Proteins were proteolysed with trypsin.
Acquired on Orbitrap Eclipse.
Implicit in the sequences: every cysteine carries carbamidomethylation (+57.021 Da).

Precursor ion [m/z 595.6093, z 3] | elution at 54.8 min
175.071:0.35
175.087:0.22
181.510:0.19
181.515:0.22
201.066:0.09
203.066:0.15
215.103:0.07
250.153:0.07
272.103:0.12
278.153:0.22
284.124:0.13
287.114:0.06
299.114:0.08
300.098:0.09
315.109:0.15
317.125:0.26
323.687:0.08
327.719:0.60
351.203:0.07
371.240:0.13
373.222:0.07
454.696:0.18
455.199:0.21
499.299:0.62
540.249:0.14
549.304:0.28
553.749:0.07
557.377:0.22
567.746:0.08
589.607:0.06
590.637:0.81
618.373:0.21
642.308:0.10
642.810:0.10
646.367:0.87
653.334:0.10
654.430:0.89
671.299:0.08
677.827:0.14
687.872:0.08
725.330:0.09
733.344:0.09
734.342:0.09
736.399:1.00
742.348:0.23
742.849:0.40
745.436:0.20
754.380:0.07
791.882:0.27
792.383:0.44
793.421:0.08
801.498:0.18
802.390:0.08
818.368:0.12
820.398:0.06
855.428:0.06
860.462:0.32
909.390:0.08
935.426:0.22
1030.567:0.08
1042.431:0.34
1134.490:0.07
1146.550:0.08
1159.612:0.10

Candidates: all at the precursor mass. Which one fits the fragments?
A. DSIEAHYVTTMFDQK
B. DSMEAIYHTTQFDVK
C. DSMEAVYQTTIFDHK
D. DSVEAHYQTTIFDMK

D, that is, DSVEAHYQTTIFDMK. Count the b and y ions that match: 2 for A, 2 for B, 2 for C and 11 for D.

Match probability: 0.99
Explained peaks: 278.153 = y2, 540.249 = y4, 653.334 = y5, 754.380 = y6, 855.428 = y7, 1146.550 = y9, 642.308 = y10++, 677.827 = y11++, 742.348 = y12++, 791.882 = y13++, 203.066 = b2, 733.344 = y12-H2O++, 284.124 = b3-H2O, 175.071 = a2, 589.607 = parent-H2O+++, 642.810 = y10++ isotope, 742.849 = y12++ isotope, 792.383 = y13++ isotope